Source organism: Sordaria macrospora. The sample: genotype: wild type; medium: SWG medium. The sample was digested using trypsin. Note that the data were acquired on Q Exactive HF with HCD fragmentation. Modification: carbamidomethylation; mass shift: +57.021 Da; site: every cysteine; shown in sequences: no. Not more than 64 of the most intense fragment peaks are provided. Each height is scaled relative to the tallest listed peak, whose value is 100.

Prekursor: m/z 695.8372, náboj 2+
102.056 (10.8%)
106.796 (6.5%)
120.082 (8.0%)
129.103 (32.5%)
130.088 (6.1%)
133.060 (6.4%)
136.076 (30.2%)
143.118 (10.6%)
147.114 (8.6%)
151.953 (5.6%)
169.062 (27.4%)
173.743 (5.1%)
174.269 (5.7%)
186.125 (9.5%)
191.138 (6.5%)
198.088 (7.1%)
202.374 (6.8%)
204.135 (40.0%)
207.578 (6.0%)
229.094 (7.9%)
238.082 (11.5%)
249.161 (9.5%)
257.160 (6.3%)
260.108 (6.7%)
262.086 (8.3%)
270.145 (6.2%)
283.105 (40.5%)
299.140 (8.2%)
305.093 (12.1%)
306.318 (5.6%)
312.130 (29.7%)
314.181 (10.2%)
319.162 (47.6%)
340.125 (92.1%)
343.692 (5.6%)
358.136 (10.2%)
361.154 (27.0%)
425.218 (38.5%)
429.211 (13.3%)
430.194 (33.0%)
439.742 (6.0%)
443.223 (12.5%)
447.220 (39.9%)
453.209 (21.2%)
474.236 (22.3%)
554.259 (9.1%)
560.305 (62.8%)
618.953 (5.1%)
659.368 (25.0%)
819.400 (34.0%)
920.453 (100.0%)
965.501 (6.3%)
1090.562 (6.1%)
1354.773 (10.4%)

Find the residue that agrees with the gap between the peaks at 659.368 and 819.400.
The match is cysteine (C) with carbamidomethylation: gap 160.032, residue mass 160.031.

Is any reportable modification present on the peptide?
No, none.

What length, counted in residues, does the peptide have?
Residues: 14.

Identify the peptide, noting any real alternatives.
EGGGGITCVLQDGK - confident, 99%

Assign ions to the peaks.
a1 at 102.056 | y1-H2O at 129.103 | y1-NH3 at 130.088 | y1 at 147.114 | b2-H2O at 169.062 | y2-H2O at 186.125 | y2 at 204.135 | internal GGGG at 229.094 | internal CV at 260.108 | internal TC at 262.086 | b4-H2O at 283.105 | y3 at 319.162 | b5-H2O at 340.125 | b5 at 358.136 | internal TCV at 361.154 | y4-H2O at 429.211 | y4-NH3 at 430.194 | y4 at 447.220 | b6-H2O at 453.209 | internal ITCV at 474.236 | b7-H2O at 554.259 | y5 at 560.305 | y6 at 659.368 | y7 at 819.400 | y8 at 920.453 | y10 at 1090.562